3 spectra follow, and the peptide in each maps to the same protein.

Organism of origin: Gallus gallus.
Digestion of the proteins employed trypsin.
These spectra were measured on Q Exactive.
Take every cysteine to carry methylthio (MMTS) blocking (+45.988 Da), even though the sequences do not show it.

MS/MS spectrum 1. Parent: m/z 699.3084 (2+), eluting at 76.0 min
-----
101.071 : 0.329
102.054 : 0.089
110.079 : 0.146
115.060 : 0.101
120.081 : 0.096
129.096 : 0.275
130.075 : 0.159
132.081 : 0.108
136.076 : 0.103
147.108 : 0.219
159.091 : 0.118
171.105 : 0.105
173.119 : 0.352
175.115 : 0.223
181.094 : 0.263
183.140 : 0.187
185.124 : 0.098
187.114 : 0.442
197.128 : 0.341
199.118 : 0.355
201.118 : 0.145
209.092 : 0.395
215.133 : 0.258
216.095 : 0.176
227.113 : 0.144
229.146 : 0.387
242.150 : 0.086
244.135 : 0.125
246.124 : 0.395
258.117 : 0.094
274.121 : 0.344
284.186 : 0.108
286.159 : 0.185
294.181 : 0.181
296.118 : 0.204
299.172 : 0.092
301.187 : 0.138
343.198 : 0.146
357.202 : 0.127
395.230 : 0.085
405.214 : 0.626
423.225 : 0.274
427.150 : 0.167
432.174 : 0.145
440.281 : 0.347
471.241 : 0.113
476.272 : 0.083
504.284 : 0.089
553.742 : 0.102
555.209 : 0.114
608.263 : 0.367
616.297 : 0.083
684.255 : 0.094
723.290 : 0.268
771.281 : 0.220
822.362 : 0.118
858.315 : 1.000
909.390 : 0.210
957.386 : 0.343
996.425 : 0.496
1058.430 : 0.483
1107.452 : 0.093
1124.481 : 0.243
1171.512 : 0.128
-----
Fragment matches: 101.071 Imm-Q, 102.054 a1, 209.092 b2-H2O, 423.225 b4-H2O, 427.150 y3, 432.174 int(SSEQ), 555.209 y4, 684.255 y5, 771.281 y6, 858.315 y7, 957.386 y8, 1058.430 y9, 1171.512 y10
First choice: EPITVSSEQMCK
ID confidence: very high

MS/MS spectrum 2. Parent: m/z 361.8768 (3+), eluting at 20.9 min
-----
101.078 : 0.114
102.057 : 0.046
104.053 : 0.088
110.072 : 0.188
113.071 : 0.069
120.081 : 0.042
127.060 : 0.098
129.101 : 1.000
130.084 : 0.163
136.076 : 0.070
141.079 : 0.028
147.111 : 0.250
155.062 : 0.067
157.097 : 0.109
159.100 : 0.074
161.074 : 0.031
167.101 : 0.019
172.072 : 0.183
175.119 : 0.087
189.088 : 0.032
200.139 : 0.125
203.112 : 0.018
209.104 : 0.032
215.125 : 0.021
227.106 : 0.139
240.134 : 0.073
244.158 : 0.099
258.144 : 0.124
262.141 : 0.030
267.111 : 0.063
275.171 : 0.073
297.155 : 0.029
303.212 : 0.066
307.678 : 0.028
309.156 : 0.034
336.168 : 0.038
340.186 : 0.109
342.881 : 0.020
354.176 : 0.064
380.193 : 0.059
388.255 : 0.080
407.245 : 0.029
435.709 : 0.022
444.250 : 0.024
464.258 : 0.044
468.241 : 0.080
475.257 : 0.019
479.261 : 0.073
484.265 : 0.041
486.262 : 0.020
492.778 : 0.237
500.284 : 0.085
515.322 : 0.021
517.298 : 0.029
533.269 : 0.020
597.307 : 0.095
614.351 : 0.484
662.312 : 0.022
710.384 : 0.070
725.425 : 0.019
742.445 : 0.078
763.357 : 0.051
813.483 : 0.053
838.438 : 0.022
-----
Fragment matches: 129.101 a2, 130.084 y1-NH3, 147.111 y1, 157.097 b2, 172.072 int(GN), 200.139 int(AK), 258.144 y2-NH3, 275.171 y2, 307.678 y5²⁺, 340.186 int(PEI), 388.255 y3, 407.245 y7²⁺, 484.265 y9-NH3²⁺, 492.778 y9²⁺, 517.298 y4, 614.351 y5, 725.425 y6-NH3, 742.445 y6, 813.483 y7
First choice: VGNAKPEIQK
ID confidence: very high

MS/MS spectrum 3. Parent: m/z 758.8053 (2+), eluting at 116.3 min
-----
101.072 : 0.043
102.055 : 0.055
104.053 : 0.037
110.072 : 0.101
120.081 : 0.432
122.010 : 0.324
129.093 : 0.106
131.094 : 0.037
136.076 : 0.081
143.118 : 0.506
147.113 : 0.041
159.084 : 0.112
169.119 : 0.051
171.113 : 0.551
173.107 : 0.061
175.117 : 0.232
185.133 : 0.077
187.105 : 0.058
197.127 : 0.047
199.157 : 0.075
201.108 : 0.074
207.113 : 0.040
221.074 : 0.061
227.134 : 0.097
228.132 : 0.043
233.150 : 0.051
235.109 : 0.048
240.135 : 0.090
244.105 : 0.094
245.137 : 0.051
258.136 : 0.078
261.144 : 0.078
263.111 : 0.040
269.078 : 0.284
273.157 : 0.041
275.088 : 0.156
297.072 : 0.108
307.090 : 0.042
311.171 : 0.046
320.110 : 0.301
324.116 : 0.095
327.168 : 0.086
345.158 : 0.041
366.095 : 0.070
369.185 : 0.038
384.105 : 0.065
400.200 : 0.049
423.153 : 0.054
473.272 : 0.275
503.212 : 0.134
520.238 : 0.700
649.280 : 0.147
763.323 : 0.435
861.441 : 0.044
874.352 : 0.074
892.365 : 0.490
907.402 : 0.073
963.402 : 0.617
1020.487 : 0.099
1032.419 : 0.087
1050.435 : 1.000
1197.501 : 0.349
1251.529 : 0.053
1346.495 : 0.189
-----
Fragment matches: 102.055 Imm-E, 120.081 Imm-F, 143.118 a2, 171.113 b2, 175.117 y1, 197.127 int(PV), 207.113 int(FS-CO), 235.109 int(FS), 269.078 int(CF-CO), 297.072 int(CF), 307.090 y2-NH3, 320.110 b3, 324.116 y2, 366.095 int(CFS-H2O), 384.105 int(CFS), 503.212 y4-NH3, 520.238 y4, 649.280 y5, 763.323 y6, 874.352 y7-H2O, 892.365 y7, 963.402 y8, 1032.419 y9-H2O, 1050.435 y9, 1197.501 y10, 1346.495 y11
First choice: GLCFSAENEPVCR
ID confidence: very high

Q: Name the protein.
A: Carbonic anhydrase 2 (CA2, P07630).

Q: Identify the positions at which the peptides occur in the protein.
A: VGNAKPEIQK (149-158), EPITVSSEQMCK (213-224), GLCFSAENEPVCR (227-239).

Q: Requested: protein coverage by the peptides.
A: Covered residues: 35/260 (13%).